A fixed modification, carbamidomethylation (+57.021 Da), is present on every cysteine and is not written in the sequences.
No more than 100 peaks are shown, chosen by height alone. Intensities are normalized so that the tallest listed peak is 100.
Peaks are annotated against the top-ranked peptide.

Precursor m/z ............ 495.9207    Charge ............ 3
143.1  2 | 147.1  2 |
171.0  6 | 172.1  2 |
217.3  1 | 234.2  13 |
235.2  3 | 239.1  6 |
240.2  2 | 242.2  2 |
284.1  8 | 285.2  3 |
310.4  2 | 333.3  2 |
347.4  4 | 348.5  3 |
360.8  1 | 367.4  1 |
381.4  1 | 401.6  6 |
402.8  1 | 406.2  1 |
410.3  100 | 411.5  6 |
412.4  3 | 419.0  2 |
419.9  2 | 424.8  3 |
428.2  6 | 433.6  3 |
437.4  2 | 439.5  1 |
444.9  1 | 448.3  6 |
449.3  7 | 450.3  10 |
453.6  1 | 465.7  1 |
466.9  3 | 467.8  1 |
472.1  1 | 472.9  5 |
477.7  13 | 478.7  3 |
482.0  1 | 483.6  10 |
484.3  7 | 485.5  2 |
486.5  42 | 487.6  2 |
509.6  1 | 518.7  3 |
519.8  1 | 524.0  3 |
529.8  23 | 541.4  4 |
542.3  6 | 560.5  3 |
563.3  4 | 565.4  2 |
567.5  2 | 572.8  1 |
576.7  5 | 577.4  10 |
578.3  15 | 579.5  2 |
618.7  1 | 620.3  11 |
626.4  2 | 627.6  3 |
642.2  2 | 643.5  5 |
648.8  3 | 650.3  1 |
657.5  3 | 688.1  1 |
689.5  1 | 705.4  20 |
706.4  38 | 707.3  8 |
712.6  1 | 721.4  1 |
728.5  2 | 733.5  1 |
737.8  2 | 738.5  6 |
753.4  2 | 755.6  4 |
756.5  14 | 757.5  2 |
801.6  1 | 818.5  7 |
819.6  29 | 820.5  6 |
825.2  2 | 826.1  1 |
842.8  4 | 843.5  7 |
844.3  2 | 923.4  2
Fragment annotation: y3 +DCR 450.3; y4 +I 563.3; y5 +G 620.3; y8 2+ +PNL 472.9; y9 2+ +N 529.8; y12 2+ +AAL 657.5; b5 428.2; b6 +N 542.3; y10-H2O 2+ 577.4; b5-H2O 410.3; b5-H2O isotope 411.5
Candidates:
1. ATAALNPNLGIDCR: 99%
Modifications: only the fixed ones
Matched intensity: 31%
Backbone bonds with an ion: 6 of 13

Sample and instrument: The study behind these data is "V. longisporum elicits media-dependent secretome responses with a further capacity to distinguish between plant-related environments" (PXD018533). Sample: Verticillium longisporum. Experimental condition: strain: Vl43; material: culture supernatant (exoproteome); medium: simulated xylem medium; time: 4 days in test medium after 4 days pre-culture. The protease used was trypsin. Mass spectrometer: LTQ Orbitrap Velos. Fragmentation method: CID. Fragment tolerance: 0.5 m/z.